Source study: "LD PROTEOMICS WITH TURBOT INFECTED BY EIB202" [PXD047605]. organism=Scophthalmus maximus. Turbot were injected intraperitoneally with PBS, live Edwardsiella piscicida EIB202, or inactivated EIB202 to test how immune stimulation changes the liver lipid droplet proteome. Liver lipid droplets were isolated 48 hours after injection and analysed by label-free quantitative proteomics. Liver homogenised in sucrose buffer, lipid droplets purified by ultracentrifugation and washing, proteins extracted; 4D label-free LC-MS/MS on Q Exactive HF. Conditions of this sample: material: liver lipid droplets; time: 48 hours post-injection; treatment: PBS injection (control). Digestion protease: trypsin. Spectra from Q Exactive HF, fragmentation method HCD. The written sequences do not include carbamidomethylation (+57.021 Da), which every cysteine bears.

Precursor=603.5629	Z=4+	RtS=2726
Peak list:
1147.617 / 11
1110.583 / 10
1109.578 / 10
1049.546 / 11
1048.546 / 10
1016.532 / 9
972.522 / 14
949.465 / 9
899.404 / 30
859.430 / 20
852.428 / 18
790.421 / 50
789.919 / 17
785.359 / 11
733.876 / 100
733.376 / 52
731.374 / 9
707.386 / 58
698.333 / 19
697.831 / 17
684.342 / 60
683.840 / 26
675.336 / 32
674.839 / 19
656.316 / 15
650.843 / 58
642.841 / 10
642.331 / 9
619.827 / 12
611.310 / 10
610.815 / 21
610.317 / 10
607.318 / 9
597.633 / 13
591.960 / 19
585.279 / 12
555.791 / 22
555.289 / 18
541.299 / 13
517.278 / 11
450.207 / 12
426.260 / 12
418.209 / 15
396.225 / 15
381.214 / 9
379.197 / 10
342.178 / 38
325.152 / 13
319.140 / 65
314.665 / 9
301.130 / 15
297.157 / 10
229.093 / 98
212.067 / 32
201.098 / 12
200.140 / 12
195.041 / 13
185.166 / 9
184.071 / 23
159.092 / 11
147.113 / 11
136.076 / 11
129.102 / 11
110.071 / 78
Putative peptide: YGHQVAENVLGNIHTHFISFK
Confidence: strong
Runners-up: none close
Formula: C111H163N31O30
Theoretical neutral mass: 2410.2182 Da
Share of listed intensity explained: 23%
Observed mass: 2410.222 Da
Stretches of unproven order: Y1-V5, G11-I13, H14-I18, S19-F20
Peak annotations:
m/z 110.071: immonium H
m/z 129.102: y1-H2O
m/z 136.076: immonium Y
m/z 147.113: y1
m/z 381.214: y3
m/z 450.207: b8^2
m/z 585.279: b5
m/z 642.331: y11-NH3^2
m/z 650.843: y11^2
m/z 656.316: b6
m/z 707.386: y12^2
m/z 785.359: b7
m/z 899.404: b8
m/z 1016.532: y8